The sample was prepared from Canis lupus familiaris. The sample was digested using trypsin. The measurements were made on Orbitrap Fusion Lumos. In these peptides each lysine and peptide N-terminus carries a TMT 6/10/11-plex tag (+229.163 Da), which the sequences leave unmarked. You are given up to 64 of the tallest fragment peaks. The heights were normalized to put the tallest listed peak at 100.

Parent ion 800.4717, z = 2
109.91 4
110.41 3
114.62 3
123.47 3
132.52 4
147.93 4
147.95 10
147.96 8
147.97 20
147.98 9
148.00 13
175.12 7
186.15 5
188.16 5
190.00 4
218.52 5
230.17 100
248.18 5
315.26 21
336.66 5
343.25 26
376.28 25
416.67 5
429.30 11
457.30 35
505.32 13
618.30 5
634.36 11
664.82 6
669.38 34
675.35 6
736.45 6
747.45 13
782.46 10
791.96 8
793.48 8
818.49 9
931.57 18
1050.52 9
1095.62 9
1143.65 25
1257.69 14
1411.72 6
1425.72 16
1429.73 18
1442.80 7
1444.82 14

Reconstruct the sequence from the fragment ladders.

Since the precursor at m/z 800.4717 has charge 2+, its neutral mass is 1598.929 Da.

y ladder (C-terminus first), start = water + proton (19.018):
y1 376.28: +357.26 = K(+229.16)
y2 505.32: +129.04 = E
y3 634.36: +129.04 = E
y4 747.45: +113.09 = L/I
y5 818.49: +71.04 = A
y6 931.57: +113.08 = L/I
y8 1143.65: +212.08 = possibly D + P (order not shown)
y9 1257.69: +114.04 = N
Taking the last y ion from MH+ leaves 342.25 = L/I with the terminal +229.16

b series from the N-terminal end, starting value H+ (1.007):
b1 343.25: +342.24 = L/I with the terminal +229.16
b2 457.30: +114.05 = N
b4 669.38: +212.08 = possibly D + P (order not shown)
b5 782.46: +113.08 = L/I
b(n) 1095.62: +313.16 = a stretch of undetermined residues
Whole peptide (MH+, less water) minus the last b ion: 486.31 = possibly E + K(+229.16) (order not shown)

Putting the steps together: LN<gap 212.08>LALEEK. This is not a full sequence. L = Leu or Ile.

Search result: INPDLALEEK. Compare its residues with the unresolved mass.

The gap of 212.08 is PD, calculated 212.080.
Its calculated mass is 1598.929 Da, and the precursor gives 1598.929.

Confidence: almost certain, 99%
Peak assignments:
m/z 230.17: cleaved tag
m/z 457.30: b2
m/z 669.38: b4
m/z 343.25: b1
m/z 1143.65: y8
m/z 376.28: y1
m/z 315.26: a1
m/z 931.57: y6
m/z 1257.69: y9
m/z 505.32: y2
m/z 747.45: y4
m/z 429.30: a2
m/z 634.36: y3
m/z 782.46: b5
m/z 818.49: y5
m/z 1095.62: b8
m/z 791.96: precursor-NH3++